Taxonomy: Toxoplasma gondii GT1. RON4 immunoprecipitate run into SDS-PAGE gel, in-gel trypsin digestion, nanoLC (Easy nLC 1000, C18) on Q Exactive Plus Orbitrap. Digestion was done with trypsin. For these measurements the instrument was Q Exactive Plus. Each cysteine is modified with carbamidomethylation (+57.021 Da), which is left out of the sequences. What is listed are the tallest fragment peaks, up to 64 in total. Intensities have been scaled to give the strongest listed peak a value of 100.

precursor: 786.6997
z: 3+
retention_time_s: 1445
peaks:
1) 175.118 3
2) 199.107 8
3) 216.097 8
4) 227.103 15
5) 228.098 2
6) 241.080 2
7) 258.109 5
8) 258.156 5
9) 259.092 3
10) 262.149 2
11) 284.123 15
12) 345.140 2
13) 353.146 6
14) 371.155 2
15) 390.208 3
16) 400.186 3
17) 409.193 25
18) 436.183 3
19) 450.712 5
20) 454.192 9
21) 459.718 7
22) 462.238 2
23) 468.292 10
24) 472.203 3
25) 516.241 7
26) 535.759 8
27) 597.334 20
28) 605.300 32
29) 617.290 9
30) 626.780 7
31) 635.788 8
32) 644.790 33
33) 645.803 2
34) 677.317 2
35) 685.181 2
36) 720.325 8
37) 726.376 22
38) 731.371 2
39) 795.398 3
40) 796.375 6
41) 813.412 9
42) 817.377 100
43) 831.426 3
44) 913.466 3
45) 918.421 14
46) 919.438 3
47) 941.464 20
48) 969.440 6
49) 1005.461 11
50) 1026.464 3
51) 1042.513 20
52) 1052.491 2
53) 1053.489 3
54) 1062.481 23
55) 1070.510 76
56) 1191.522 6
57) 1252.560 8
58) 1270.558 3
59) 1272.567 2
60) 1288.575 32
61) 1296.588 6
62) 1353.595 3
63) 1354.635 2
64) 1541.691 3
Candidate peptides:
* RTPLEESQEPEGSTPDSQQSR (very high)
Elemental formula: C94H152N30O41 | Error: +1.8 ppm | Explained intensity: 87% | Backbone bonds with an ion: 17 of 20 | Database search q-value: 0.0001 | Protein: Micronemal protein 6 (MIC6, Q9XYH7) | Protein positions: 244-264 | Observed mass: 2357.077 Da
Peak assignments: 175.118 y1; 262.149 y2; 390.208 y3; 605.300 y5; 720.325 y6; 817.377 y7; 409.193 y7++; 918.421 y8; 459.718 y8++; 1005.461 y9; 1062.481 y10; 1191.522 y11; 1288.575 y12; 644.790 y12++; 258.156 b2; 468.292 b4; 597.334 b5; 726.376 b6; 813.412 b7; 941.464 b8; 1070.510 b9; 535.759 b9++; 677.317 b12++; 1541.691 b14; 400.186 y7-H2O++; 450.712 y8-H2O++; 1270.558 y12-H2O; 635.788 y12-H2O++; 795.398 b7-H2O; 796.375 b7-NH3; 1052.491 b9-H2O; 1053.489 b9-NH3; 913.466 a8; 1042.513 a9; 199.107 TP internal; 216.097 SQ internal; 227.103 EP internal; 241.080 EE-H2O internal; 258.109 QE internal; 259.092 EE internal; 284.123 PEG internal; 345.140 ESQ internal; 371.155 PEGS internal; 472.203 PEGST internal